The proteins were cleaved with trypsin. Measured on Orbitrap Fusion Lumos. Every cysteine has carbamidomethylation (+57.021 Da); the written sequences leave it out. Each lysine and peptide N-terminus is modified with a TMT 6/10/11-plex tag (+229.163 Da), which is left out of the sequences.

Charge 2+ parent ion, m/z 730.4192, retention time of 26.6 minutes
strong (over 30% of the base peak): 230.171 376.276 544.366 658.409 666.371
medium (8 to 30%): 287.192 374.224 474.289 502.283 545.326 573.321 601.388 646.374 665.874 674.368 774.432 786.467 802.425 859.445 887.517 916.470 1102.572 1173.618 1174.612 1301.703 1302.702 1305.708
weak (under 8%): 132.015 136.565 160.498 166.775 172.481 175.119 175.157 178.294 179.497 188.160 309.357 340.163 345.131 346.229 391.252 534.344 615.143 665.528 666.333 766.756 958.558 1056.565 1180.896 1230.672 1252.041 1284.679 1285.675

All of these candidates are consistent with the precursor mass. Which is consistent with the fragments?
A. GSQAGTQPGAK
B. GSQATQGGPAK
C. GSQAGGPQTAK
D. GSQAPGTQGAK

Answer B: GSQATQGGPAK. Matched b and y ions: 9 for A, 15 for B, 7 for C and 7 for D.

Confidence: 99%
Interpreted peaks: 230.171: tag ion, 287.192: b1, 340.163: int(QGGP), 346.229: a2, 374.224: b2, 376.276: y1, 474.289: a3, 502.283: b3, 544.366: y3, 545.326: a4, 573.321: b4, 601.388: y4, 646.374: a5, 658.409: y5, 674.368: b5, 774.432: a6, 786.467: y6, 802.425: b6, 859.445: b7, 887.517: y7, 916.470: b8, 958.558: y8